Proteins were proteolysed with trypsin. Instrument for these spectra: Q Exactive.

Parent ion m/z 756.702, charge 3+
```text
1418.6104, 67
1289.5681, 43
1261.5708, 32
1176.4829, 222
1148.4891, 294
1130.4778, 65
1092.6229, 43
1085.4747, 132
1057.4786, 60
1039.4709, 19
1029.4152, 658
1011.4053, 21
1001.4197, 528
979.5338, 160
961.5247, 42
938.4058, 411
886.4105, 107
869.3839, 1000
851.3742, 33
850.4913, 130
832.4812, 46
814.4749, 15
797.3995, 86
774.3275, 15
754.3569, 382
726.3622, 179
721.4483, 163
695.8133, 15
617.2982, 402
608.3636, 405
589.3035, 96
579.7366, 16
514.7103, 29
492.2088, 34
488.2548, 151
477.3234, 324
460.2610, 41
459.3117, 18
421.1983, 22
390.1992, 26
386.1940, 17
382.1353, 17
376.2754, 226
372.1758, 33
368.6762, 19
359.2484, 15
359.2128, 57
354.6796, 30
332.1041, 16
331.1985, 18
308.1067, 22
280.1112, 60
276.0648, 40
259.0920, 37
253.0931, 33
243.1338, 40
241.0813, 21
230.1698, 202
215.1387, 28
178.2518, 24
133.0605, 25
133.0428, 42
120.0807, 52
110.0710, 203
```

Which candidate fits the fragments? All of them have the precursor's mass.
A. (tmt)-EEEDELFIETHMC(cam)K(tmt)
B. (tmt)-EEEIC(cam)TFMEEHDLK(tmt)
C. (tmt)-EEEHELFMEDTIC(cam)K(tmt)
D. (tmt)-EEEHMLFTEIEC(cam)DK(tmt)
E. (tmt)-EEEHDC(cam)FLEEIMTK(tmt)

(tmt)-EEEHDC(cam)FLEEIMTK(tmt) (E).

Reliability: secure, 99%
Fragment assignments: 869.3839 b5; 1029.4152 b6; 1001.4197 a6; 608.3636 y3; 617.2982 b3; 754.3569 b4; 477.3234 y2; 1148.4891 a7; 376.2754 y1; 1176.4829 b7; 110.0710 imm. H; 230.1698 cleaved tag; 726.3622 a4; 721.4483 y4; 979.5338 y6; 488.2548 b2; 850.4913 y5; 589.3035 a3; 1418.6104 b9; 280.1112 int(C(cam)F-CO); 359.2128 b1; 120.0807 imm. F; 832.4812 y5-H2O; 1289.5681 b8; 1092.6229 y7; 961.5247 y6-H2O; 133.0428 imm. C(cam); 460.2610 a2; 276.0648 int(DC(cam)); 243.1338 int(LE); 259.0920 int(EE); 851.3742 b5-H2O; 372.1758 int(LEE); 253.0931 int(HD); 1261.5708 a8; 215.1387 int(LE-CO); 390.1992 int(FLE); 308.1067 int(C(cam)F); 241.0813 int(EE-H2O); 1011.4053 b6-H2O; 368.6762 b4-H2O^2; 459.3117 y2-H2O; 382.1353 int(EHD); 579.7366 b7-H2O^2; 774.3275 b10^2; 359.2484 y1-NH3